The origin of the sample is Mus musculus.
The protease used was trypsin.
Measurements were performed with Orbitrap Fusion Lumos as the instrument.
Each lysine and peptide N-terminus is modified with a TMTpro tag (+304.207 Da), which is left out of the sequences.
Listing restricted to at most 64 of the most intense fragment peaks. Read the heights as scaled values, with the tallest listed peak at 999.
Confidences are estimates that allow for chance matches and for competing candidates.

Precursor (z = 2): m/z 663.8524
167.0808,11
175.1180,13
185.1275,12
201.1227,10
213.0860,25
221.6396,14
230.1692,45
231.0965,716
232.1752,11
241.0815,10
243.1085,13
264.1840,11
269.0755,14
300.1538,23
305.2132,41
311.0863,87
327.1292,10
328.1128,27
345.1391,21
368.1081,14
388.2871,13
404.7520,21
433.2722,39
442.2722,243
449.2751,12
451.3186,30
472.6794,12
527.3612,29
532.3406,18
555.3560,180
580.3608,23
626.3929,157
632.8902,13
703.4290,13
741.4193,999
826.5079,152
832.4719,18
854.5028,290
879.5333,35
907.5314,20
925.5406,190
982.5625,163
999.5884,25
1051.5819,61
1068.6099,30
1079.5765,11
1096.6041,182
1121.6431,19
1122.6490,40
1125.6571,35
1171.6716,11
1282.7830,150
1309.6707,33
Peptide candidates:
1. HIADLAGNPD	0.99
Intensity explained: 80%
Bonds covered: 8 of 9
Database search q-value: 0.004
Peptide ends: one end was not made by the enzyme
Matched peaks: 185.1275 = int. IA, 213.0860 = y2-H2O, 231.0965 = y2, 243.1085 = int. AGN, 300.1538 = int. IAD, 305.2132 = whole tag, 327.1292 = y3-H2O, 328.1128 = y3-NH3, 345.1391 = y3, 442.2722 = b1, 527.3612 = a2, 555.3560 = b2, 626.3929 = b3, 741.4193 = b4, 826.5079 = a5, 854.5028 = b5, 907.5314 = b6-H2O, 925.5406 = b6, 982.5625 = b7, 1068.6099 = a8, 1079.5765 = b8-NH3, 1096.6041 = b8